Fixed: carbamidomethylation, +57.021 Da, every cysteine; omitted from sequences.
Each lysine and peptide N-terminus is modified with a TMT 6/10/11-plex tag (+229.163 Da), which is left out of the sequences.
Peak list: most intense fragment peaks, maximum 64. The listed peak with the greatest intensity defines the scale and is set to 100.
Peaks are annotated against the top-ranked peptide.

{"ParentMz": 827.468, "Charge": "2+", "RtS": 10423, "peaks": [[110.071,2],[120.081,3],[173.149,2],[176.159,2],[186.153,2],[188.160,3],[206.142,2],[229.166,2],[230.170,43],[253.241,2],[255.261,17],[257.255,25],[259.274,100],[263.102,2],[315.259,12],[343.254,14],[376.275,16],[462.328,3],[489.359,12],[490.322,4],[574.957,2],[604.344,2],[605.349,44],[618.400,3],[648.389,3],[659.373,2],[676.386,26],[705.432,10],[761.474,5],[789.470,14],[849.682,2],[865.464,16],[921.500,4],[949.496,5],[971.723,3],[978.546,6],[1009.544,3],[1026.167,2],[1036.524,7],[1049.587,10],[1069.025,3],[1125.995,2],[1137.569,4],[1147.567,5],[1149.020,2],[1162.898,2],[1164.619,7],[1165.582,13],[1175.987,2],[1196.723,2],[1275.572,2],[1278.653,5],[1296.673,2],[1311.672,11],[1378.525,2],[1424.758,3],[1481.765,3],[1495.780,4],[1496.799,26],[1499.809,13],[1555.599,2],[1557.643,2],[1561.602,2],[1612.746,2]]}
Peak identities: 376.275: y1, 489.359: y2, 618.400: y3, 705.432: y4, 865.464: y5, 978.546: y6, 1049.587: y7, 1164.619: y8, 1311.672: y9, 343.254: b1, 490.322: b2, 605.349: b3, 676.386: b4, 789.470: b5, 949.496: b6, 1036.524: b7, 1165.582: b8, 1278.653: b9, 1147.567: b8-H2O, 315.259: a1, 462.328: a2, 648.389: a4, 761.474: a5, 921.500: a6, 263.102: int. FD, 120.081: immonium F, 230.170: intact tag
ID: LFDAICSEIK
Match probability: 99%
Other candidates: n/a
Molecular formula: C69[13C]8H126N14[15N]2O21S; Calculated monoisotopic mass: 1652.9213 Da; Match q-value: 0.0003; Neutral mass: 1652.921 Da; Order taken from the database: none

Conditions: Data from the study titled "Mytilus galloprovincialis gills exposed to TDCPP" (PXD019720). Sample from Mytilus galloprovincialis. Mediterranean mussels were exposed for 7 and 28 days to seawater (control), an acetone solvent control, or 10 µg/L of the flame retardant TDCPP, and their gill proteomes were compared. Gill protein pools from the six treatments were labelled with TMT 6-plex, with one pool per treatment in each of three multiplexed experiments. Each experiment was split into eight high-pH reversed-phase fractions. Recorded for this sample: run type: fraction series; material: gills; mixed conditions: control, solvent control (acetone) and TDCPP 10 µg/L at 7 and 28 days; extract: high pH reversed-phase peptide fraction; fraction: fraction 6. The peptides result from digestion with trypsin. Instrument | LTQ Orbitrap Elite.